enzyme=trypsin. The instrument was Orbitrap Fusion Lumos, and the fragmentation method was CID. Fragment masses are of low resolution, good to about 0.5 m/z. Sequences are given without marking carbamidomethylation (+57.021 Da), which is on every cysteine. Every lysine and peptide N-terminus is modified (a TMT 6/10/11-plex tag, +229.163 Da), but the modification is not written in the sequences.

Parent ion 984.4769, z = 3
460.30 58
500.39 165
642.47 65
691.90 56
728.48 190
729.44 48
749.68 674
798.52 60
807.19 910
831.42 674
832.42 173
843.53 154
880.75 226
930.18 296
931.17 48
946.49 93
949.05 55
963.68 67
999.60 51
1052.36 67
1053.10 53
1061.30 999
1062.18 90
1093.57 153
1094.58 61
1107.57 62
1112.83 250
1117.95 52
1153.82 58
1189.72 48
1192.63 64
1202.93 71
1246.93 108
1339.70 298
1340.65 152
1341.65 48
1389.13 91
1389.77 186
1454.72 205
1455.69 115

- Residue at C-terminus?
  The residue is arginine (R).

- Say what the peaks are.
  y(4)+ at 460.30 | y(9)+ at 831.42 | y(10)+ at 946.49 | y(11)+ at 1093.57 | y(12)+ at 1192.63 | y(13)+ at 1339.70 | y(14)+ at 1454.72 | y(21)++ at 1112.83 | b(3)+ at 500.39 | b(5)+ at 728.48 | b(7)+ at 999.60 | b(10)++ at 642.47 | b(11)++ at 691.90 | b(12)++ at 749.68 | b(13)++ at 807.19 | b(14)++ at 880.75 | b(15)++ at 930.18 | b(17)++ at 1061.30 | b(20)++ at 1153.82 | b(22)++ at 1246.93 | b(25)++ at 1389.13 | b(5)+ M+1 at 729.44 | y(9)+ M+1 at 832.42 | y(11)+ M+1 at 1094.58 | y(13)+ M+1 at 1340.65 | y(14)+ M+1 at 1455.69

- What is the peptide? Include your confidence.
  AQALDRDGNLVDDFVFDGGAGEIGDR
Match probability: 0.99
Competing matches: none found

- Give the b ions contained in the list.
  b3, b5, b7, b10, b11, b12, b13, b14, b15, b17, b20, b22 and b25.

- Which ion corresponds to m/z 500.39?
  It is b(3)+ at m/z 500.39: the first 3 residues (AQA), charge 1+.